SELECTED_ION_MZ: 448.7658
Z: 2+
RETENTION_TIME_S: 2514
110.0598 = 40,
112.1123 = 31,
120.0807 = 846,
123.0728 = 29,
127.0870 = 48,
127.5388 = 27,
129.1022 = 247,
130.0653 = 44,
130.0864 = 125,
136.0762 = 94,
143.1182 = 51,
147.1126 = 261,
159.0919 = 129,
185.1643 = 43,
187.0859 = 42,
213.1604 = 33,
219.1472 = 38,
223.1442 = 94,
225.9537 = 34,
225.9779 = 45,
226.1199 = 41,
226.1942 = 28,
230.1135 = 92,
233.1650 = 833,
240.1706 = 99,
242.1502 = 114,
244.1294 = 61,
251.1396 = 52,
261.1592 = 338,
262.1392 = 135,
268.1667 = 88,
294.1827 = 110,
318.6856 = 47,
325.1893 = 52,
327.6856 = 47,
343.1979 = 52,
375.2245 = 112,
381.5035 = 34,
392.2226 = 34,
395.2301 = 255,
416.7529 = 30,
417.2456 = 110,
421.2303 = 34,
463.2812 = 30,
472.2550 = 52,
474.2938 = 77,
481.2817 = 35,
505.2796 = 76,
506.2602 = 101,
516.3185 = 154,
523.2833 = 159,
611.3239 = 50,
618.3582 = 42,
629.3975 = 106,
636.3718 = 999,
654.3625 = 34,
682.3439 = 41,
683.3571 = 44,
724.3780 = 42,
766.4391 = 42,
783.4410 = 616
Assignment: LFLQTFK
ID confidence: high
Modifications: none
Intensity explained: 69%
Bond coverage: 6 of 6
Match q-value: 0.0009
Peak assignments: 147.1126 [y1], 294.1827 [y2], 395.2301 [y3], 523.2833 [y4], 636.3718 [y5], 318.6856 [y5²⁺], 783.4410 [y6], 392.2226 [y6²⁺], 261.1592 [b2], 129.1022 [y1-H2O], 130.0864 [y1-NH3], 505.2796 [y4-H2O], 506.2602 [y4-NH3], 618.3582 [y5-H2O], 233.1650 [a2], 230.1135 [int. QT], 242.1502 [int. LQ], 325.1893 [int. LQT-H2O], 343.1979 [int. LQT], 120.0807 [imm(F)]

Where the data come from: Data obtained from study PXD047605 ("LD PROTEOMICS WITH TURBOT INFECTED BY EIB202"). Sample species: Scophthalmus maximus. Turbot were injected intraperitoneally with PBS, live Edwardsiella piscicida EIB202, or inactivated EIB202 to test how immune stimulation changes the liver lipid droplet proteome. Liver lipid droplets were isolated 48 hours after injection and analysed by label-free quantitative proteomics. Sample conditions: material: liver lipid droplets; time: 48 hours post-injection; treatment: PBS injection (control). Proteins were digested with trypsin. MS2 spectra: HCD, acquired on Q Exactive HF.